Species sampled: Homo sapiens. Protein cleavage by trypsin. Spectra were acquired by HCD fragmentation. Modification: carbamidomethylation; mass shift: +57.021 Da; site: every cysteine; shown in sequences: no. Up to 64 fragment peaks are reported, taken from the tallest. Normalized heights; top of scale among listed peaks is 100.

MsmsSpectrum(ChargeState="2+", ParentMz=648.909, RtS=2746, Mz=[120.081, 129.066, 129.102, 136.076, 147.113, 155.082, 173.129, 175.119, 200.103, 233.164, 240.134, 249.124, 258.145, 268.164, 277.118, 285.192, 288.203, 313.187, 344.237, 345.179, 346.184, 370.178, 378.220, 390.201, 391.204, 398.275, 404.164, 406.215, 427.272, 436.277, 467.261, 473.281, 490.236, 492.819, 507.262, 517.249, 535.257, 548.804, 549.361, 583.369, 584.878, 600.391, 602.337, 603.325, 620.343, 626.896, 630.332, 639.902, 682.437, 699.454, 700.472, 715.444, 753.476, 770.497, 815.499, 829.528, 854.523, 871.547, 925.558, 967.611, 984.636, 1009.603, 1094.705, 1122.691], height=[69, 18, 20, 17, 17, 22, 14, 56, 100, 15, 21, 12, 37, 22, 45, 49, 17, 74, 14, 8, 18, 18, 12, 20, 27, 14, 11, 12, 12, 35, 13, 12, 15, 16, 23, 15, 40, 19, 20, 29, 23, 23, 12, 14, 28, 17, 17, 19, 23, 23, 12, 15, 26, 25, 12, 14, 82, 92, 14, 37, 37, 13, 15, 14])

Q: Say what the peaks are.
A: {"b3": 200.103, "y8": 871.547, "y8-NH3": 854.523, "b4": 313.187, "y1": 175.119, "a4": 285.192, "y9": 984.636, "y9-NH3": 967.611, "y8++": 436.277, "y5-NH3": 583.369, "y7-NH3": 753.476, "y7": 770.497, "y5": 600.391, "y6-NH3": 682.437, "y6": 699.454, "y11++": 584.878, "y10++": 549.361, "p-H2O++": 639.902, "b2": 129.066, "y2": 288.203, "y9++": 492.819, "a12": 1094.705, "b12": 1122.691, "b11": 1009.603, "y3-NH3": 427.272}

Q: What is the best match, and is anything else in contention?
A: GAALITAVGVRLR
ID confidence: near certain, 99%

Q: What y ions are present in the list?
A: y1, y2, y5, y6, y7, y8, y9, y10 and y11.